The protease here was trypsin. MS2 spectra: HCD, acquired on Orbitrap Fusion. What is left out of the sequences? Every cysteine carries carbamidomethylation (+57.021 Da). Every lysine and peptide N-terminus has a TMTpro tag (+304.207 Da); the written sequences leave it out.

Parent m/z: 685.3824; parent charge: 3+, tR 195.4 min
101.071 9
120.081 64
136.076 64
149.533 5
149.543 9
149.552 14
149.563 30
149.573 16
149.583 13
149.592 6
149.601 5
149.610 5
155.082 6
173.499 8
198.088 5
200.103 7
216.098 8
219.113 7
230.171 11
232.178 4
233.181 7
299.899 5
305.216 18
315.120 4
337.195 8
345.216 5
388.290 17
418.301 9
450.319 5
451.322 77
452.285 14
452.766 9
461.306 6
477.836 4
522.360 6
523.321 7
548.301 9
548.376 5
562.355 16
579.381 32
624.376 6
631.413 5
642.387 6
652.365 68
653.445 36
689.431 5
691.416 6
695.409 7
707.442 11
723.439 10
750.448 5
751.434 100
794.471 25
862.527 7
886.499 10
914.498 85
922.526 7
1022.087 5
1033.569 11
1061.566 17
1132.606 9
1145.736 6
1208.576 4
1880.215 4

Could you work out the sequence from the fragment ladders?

With m/z 685.3824 and charge 3+, the precursor has a neutral mass of 2053.125 Da.

y series, read from the C-terminus, starting from water plus a proton (19.018):
y1 451.322: +432.304 = K(+304.21)
y2 579.381: +128.059 = Q
y3 707.442: +128.061 = Q
y4 794.471: +87.029 = S
y5 922.526: +128.055 = Q
Delta mass, final y ion to intact peptide (MH+): 1131.61 = a gap that this step does not resolve

b-ion ladder, read starting at the N-terminus, from a single proton (1.007):
b1 452.285: +451.278 = F with the terminal +304.21
b2 523.321: +71.036 = A
b3 652.365: +129.044 = E
b4 751.434: +99.069 = V
b5 914.498: +163.064 = Y
b6 1061.566: +147.068 = F
b7 1132.606: +71.040 = A

Result: FAEVYFAQSQQK, 2053.113 Da (calculated).

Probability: 99%
Annotation: 101.071: immonium Q; 120.081: immonium F; 136.076: immonium Y; 198.088: int(QS-H2O); 200.103: int(AQ); 216.098: int(QS); 219.113: int(FA); 305.216: tag ion; 451.322: y1; 452.285: b1; 452.766: y5-H2O++; 523.321: b2; 562.355: y2-NH3; 579.381: y2; 624.376: a3; 652.365: b3; 689.431: y3-H2O; 707.442: y3; 723.439: a4; 751.434: b4; 794.471: y4; 886.499: a5; 914.498: b5; 922.526: y5; 1033.569: a6; 1061.566: b6; 1132.606: b7